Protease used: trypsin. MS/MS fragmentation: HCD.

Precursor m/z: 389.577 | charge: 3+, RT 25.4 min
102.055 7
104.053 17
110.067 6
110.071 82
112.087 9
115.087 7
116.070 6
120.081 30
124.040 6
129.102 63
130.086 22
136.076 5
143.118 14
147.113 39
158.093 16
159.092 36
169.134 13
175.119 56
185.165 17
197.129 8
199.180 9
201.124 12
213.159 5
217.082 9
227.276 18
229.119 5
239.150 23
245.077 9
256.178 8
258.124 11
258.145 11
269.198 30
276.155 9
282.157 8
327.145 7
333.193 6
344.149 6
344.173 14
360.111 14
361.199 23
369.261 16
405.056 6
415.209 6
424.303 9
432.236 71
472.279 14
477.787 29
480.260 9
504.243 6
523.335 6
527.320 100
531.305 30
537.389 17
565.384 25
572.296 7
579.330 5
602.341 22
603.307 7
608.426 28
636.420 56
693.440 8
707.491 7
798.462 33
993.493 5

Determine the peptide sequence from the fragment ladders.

A neutral mass of 1165.709 Da follows from the precursor at m/z 389.577 with charge 3+.

y fragments, read from the C-terminus, starting with one water and one proton (19.018):
y1 175.119: +156.101 = R
y2 361.199: +186.080 = W
y3 432.236: +71.037 = A
y4 531.305: +99.069 = V
y5 602.341: +71.036 = A
y7 798.462: +196.121 = a gap that could be P + V
Remainder from the last y ion to MH+: 368.25 = an unassigned stretch

Starting from a proton (1.007), the b series reads from the N-terminus:
b2 213.159: +212.152 = a gap that could be L/I + V
b3 369.261: +156.102 = R
b5 565.384: +196.123 = a gap that could be P + V
b6 636.420: +71.036 = A

What the steps support is [212.152]R[196.123]AVAWR; they leave the rest open.

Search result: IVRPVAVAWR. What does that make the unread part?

212.152: IV, 212.152 by calculation
196.123: PV, 196.121 by calculation
Its calculated mass is 1165.708 Da, and the precursor gives 1165.709.

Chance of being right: 98%
Ions assigned: y9(2+) (527.320), y3 (432.236), b6 (636.420), y1 (175.119), Imm-W (159.092), y7 (798.462), y4 (531.305), y8(2+) (477.787), a6 (608.426), b5 (565.384), y2 (361.199), y5 (602.341), a2 (185.165), a5 (537.389), b3 (369.261), y1-17 (158.093), y2-17 (344.173), PV-28 internal (169.134), AW internal (258.124), Imm-R-17 (112.087), PV internal (197.129), VR internal (256.178), y3-17 (415.209), b2 (213.159)